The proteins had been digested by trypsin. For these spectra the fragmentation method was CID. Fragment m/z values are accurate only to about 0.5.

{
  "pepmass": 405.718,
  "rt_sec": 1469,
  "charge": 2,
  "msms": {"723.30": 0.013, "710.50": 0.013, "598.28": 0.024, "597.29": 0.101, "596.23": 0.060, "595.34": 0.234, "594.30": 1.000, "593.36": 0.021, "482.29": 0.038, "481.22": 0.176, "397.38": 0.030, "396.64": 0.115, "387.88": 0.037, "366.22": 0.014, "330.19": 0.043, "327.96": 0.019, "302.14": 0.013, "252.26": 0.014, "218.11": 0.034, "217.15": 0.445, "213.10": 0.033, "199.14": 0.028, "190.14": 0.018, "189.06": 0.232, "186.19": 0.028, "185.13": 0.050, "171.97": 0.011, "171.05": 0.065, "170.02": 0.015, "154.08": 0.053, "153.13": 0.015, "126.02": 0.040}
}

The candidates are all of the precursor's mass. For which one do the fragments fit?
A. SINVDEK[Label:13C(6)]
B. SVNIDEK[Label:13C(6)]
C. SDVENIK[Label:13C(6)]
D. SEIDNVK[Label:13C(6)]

Best fit: D

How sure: firm, 99%
Annotated peaks: y5+ = 594.30; b2+ = 217.15; y5+ isotope = 595.34; a2+ = 189.06; y4+ = 481.22; prec-H2O++ = 396.64; b3+ = 330.19; y4+ isotope = 482.29; b2-H2O+ = 199.14; y1+ = 153.13; y3+ = 366.22; a3+ = 302.14